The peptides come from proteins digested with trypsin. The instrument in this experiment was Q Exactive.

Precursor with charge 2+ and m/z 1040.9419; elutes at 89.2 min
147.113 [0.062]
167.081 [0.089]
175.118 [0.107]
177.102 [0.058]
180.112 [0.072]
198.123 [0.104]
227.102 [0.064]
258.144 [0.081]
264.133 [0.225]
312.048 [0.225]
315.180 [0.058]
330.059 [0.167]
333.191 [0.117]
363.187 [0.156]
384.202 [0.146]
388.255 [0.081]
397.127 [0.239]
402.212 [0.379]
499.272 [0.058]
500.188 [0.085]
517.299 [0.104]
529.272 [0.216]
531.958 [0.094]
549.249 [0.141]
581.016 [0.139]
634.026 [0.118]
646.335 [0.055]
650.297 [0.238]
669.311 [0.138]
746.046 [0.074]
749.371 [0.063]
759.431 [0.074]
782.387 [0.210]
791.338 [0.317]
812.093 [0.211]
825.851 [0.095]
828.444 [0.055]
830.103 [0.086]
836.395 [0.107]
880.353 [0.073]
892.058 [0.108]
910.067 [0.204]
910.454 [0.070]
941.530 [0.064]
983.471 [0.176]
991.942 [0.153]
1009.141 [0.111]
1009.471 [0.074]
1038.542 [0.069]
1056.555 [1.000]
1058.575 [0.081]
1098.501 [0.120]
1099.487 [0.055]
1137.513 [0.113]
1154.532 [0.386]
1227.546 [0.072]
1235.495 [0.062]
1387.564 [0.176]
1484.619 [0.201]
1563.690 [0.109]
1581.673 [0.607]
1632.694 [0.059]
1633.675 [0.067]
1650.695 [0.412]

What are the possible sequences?
GFKS[Phospho]PPC[Carbamidomethyl]EDFSVTGESEK, highly likely

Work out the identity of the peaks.
147.113	y1 +K
363.187	y3 +SE
549.249	y5 +GE
650.297	y6 +T
749.371	y7 +V
836.395	y8 +S
983.471	y9 +F
1098.501	y10 +D
1227.546	y11 +E
1387.564	y12 +C[Carbamidomethyl]
1484.619	y13 +P
1581.673	y14 +P
791.338	y14++
333.191	b3 +GFK
500.188	b4 +S[Phospho]
258.144	y2-H2O
1650.695	y15-H3PO4
825.851	y15-H3PO4++
315.180	b3-H2O
402.212	b4-H3PO4
499.272	b5-H3PO4
177.102	a2
991.942	precursor-H3PO4++

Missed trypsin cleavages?
1 found, after K3.

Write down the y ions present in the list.
y1, y3, y5, y6, y7, y8, y9, y10, y11, y12, y13 and y14.

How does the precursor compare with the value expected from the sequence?
With a calculated m/z of 1040.9321, the error comes to +9.4 ppm.

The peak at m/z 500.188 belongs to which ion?
m/z 500.188 is identified as b4, representing the first 4 residues (GFKS), charge 1+.